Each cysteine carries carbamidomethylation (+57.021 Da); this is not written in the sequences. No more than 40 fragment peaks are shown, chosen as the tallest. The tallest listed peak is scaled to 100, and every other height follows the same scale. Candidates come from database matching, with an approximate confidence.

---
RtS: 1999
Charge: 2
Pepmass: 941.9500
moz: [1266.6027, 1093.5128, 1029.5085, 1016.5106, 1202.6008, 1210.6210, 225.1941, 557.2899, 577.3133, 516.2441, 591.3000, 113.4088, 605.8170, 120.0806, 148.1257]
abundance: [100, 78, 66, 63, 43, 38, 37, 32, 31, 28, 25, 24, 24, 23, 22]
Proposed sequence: (pyro)-QKFETPGVM(ox)QFSVEEK
Estimated confidence: 60%
Neutral mass: 1881.885 Da
Annotation: 120.0806 -> imm. F | 516.2441 -> b4 | 591.3000 -> y5 | 1202.6008 -> y11-CH4SO | 1266.6027 -> y11

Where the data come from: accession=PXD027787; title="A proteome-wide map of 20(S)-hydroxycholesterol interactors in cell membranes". Source organism: Mus musculus. Experimental condition: strain: NIH3T3; material: cell lysate; extract: biotinylated 20(S)-hydroxycholesterol probe pulldown. Protease used: trypsin. Fragmentation type: HCD.